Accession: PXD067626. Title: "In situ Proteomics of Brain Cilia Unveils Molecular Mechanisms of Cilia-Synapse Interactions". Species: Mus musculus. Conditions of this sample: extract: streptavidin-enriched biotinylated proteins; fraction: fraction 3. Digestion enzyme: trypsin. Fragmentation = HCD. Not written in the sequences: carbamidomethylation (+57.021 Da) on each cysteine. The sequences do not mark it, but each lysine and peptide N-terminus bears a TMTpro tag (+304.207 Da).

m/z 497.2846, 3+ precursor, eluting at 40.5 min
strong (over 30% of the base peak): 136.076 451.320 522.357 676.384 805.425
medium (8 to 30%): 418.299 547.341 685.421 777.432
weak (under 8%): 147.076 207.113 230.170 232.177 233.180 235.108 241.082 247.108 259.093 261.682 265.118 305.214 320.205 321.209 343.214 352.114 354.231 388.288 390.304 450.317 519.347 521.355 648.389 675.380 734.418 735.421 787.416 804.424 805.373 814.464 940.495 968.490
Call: IEEEYAK
Confidence in the match: 0.99
Modified residues: only the fixed ones | Molecular formula: C55[13C]14H110N10[15N]4O21 | Monoisotopic mass: 1488.8321 Da | Precursor mass error: -0.1 ppm | Cleavages seen: 6 of 6 | Protein match: Growth arrest-specific protein 7 (Gas7, Q60780) | Measured neutral mass: 1488.832 Da | Order not fixed by the main ion series: none
Marked peaks: 136.08: Imm-Y, 207.11: YA-CO internal, 235.11: YA internal, 241.08: EE-H2O internal, 259.09: EE internal, 261.68: y(2)^2+, 305.21: whole tag, 343.21: y(3)^2+, 390.30: a(1), 418.30: b(1), 451.32: y(1), 519.35: a(2), 522.36: y(2), 547.34: b(2), 648.39: a(3), 676.38: b(3), 685.42: y(3), 777.43: a(4), 787.42: b(4)-H2O, 805.43: b(4), 814.46: y(4), 940.50: a(5), 968.49: b(5)